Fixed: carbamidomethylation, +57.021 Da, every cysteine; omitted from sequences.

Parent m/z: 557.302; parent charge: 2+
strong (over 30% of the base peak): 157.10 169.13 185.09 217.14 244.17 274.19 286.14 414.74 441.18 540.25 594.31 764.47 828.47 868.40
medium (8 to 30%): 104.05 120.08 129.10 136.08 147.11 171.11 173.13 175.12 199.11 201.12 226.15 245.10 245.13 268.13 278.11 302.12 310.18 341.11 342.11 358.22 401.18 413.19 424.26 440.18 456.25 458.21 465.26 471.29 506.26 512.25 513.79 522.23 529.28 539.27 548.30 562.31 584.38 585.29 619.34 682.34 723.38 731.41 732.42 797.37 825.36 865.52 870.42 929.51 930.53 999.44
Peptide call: SPTPM[+15.9949]LINPK
Match confidence: 99%
Modifications: oxidation on M5
Bond coverage: 8 of 9
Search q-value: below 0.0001
Observed mass: 1112.589 Da
What each peak is: y1 +K = 147.11, y2 +P = 244.17, y4 +IN = 471.29, y5 +L = 584.38, y6 +M[+15.9949] = 731.41, y7 +P = 828.47, y7(2+) = 414.74, y8 +T = 929.51, y8(2+) = 465.26, y9(2+) +P = 513.79, b2 +SP = 185.09, b3 +T = 286.14, y1-18 = 129.10, y2-18 = 226.15, y7-64 = 764.47, y8-18(2+) = 456.25, b3-18 = 268.13, a2 = 157.10, precursor-18(2+) = 548.30, immonium M = 104.05
Probably co-isolated: M[+15.9949]LSHGEPGLIINTGSK [z=3] - y5 = 506.26, y6 = 619.34, y7 = 732.42, b8 = 825.36

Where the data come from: Enzyme: trypsin. Instrument = Orbitrap Exploris 480; fragmentation = HCD.